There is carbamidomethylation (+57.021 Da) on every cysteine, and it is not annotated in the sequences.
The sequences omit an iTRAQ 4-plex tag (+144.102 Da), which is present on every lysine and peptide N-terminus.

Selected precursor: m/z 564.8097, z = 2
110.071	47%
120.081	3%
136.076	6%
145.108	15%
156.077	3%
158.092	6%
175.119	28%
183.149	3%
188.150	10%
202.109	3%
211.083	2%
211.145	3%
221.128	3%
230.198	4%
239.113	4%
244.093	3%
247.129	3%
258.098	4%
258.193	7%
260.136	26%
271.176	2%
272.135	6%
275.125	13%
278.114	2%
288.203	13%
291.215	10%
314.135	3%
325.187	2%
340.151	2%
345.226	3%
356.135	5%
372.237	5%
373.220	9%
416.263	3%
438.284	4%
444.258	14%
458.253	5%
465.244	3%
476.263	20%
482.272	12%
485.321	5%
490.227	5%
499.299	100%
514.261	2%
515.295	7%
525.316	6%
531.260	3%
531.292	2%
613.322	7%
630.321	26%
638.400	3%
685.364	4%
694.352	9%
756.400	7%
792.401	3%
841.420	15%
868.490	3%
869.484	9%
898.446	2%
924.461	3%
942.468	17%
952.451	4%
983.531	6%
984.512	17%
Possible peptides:
- DLAADPLNR (95%)
PTMs: only the fixed ones | Calculated monoisotopic mass: 1127.6057 Da | Error: -0.7 ppm | Explained intensity: 49% | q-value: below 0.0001 | Organism: Mus musculus | Observed mass: 1127.605 Da
Ions assigned: 499.299 -> y4; 175.119 -> y1; 260.136 -> b1; 630.321 -> b5; 145.108 -> tag ion; 444.258 -> b3; 482.272 -> y4-NH3; 869.484 -> y8; 373.220 -> b2; 515.295 -> b4; 756.400 -> y7; 158.092 -> y1-NH3; 272.135 -> y2-NH3; 685.364 -> y6; 345.226 -> a2; 211.145 -> internal PL; 183.149 -> internal PL-CO; 416.263 -> a3; 325.187 -> internal PLN

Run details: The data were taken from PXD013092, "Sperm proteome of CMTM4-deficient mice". The origin of the sample is Mus musculus. Recorded for this sample: material: sperm; itraq mix: Cmtm4 knockout and wild type. Digestion: trypsin. The instrument was Q Exactive.